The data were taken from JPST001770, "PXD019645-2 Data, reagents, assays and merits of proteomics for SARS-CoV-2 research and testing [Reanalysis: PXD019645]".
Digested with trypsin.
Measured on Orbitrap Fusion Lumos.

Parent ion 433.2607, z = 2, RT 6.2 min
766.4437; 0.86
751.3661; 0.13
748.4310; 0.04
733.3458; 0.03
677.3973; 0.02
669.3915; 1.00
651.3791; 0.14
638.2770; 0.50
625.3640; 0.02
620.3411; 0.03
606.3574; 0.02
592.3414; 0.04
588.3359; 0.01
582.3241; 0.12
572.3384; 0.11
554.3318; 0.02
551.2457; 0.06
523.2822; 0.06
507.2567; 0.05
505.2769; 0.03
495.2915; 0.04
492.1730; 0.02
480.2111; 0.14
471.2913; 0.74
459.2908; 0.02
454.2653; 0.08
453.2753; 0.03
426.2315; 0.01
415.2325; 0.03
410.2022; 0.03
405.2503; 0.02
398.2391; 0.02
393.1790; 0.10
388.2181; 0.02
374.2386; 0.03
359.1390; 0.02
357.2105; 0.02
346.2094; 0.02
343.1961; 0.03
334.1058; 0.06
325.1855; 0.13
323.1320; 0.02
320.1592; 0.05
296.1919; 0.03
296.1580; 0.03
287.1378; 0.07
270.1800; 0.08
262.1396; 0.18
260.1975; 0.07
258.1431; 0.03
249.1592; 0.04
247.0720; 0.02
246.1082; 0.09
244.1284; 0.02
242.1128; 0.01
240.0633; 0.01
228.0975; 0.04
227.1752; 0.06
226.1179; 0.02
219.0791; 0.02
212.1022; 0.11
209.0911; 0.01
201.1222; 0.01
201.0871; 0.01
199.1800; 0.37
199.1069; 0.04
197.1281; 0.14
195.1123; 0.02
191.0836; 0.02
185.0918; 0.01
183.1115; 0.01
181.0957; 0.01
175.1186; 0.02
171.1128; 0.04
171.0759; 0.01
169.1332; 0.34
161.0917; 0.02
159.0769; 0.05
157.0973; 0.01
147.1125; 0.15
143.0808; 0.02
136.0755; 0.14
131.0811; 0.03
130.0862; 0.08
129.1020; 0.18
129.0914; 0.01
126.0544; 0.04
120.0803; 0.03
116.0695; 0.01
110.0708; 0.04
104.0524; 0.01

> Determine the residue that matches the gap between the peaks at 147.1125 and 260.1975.
A residue mass of 113.0841, that of leucine or isoleucine (L/I), matches the observed gap of 113.0850.

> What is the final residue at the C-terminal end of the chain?
The residue is lysine (K).

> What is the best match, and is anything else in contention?
VPPTPNLK (firm)

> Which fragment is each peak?
669.3915 y_6 | 766.4437 y_7 | 471.2913 y_4 | 169.1332 a_2 | 129.1020 y_1-H2O | 147.1125 y_1 | 197.1281 b_2 | 651.3791 y_6-H2O | 325.1855 int PNL | 572.3384 y_5 | 212.1022 int PN | 130.0862 y_1-NH3 | 454.2653 y_4-NH3 | 260.1975 y_2 | 523.2822 int PTPNL | 507.2567 int PPTPN | 748.4310 y_7-H2O | 171.1128 int PT-CO | 199.1069 int PT | 374.2386 y_3 | 296.1580 int PPT | 620.3411 int PPTPNL | 410.2022 int PTPN | 554.3318 y_5-H2O | 357.2105 y_3-NH3 | 195.1123 int PP | 426.2315 int TPNL | 181.0957 int PT-H2O

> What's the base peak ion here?
The peak at m/z 669.3915 is y_6: the last 6 residues (PTPNLK), charge 1+.

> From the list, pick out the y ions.
y1, y2, y3, y4, y5, y6 and y7.